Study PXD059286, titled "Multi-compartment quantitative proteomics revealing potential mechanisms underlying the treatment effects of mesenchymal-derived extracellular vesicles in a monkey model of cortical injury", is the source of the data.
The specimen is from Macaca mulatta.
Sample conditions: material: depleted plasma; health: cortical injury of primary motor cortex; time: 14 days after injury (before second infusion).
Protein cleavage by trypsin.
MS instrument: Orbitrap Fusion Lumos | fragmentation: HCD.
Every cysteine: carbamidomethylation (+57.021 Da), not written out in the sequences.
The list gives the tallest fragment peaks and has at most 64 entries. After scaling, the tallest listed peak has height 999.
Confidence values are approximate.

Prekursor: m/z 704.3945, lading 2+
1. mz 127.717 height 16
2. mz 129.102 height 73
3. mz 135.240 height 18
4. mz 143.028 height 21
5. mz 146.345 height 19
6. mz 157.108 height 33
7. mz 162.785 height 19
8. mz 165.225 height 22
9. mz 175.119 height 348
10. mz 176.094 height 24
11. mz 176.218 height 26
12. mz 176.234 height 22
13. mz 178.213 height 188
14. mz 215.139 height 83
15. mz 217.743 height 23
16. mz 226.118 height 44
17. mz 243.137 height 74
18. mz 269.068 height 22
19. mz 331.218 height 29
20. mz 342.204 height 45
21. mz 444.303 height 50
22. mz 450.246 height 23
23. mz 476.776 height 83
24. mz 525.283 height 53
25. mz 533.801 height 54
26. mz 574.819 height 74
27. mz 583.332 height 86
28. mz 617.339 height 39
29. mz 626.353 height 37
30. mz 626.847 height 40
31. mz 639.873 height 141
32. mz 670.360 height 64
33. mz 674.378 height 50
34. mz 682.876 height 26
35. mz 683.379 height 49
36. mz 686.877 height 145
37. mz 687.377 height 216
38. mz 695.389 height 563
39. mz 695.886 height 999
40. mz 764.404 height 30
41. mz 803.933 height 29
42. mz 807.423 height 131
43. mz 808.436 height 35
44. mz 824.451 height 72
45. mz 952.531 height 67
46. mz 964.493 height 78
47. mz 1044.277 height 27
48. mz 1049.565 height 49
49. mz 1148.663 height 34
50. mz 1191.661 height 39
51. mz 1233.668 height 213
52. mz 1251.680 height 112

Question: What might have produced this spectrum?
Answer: EIVNKHNELRR
Est. probability: 0.99

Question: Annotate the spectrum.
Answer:
175.119  y1
331.218  y2
444.303  y3
687.377  y5
824.451  y6
952.531  y7
476.776  y7++
533.801  y8++
583.332  y9++
639.873  y10++
243.137  b2
342.204  b3
964.493  b8
1233.668  b10
617.339  b10++
157.108  y1-H2O
670.360  y5-NH3
807.423  y6-NH3
1049.565  y8-NH3
525.283  y8-NH3++
574.819  y9-NH3++
215.139  a2
695.389  precursor-H2O++
695.886  precursor-NH3++